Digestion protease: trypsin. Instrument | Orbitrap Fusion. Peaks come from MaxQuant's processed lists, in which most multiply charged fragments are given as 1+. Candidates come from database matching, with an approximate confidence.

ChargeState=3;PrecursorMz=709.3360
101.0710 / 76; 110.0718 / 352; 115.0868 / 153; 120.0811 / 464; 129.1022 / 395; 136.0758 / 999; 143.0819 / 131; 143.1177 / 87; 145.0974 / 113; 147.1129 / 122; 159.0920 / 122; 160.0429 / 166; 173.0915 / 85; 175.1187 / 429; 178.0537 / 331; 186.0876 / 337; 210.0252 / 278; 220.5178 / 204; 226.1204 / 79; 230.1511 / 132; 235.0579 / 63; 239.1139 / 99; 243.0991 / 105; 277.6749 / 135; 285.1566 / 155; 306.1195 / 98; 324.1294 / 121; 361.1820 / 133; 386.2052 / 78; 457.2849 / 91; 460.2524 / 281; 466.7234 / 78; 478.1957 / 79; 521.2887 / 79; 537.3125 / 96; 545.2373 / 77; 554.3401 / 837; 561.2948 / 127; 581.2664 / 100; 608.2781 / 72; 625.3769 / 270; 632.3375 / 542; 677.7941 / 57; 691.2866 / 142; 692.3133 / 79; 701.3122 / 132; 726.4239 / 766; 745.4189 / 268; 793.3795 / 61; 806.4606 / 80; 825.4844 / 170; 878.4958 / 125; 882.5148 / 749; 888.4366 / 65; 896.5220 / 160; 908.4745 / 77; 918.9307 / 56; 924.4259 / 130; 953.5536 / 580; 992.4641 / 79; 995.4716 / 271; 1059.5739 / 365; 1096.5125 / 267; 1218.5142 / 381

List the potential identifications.
AAFFDRDHEEYLATVGER
Chance of being right: 0.99

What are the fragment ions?
110.0718  imm. H
115.0868  a2+
120.0811  imm. F
136.0758  imm. Y
143.0819  b2+
175.1187  y1+
361.1820  y3+
460.2524  y4+
545.2373  b9++
561.2948  y5+
632.3375  y6+
691.2866  b11++
701.3122  y12-NH3++
745.4189  y7+
908.4745  y8+
918.9307  y15++
992.4641  y16++
1218.5142  b10+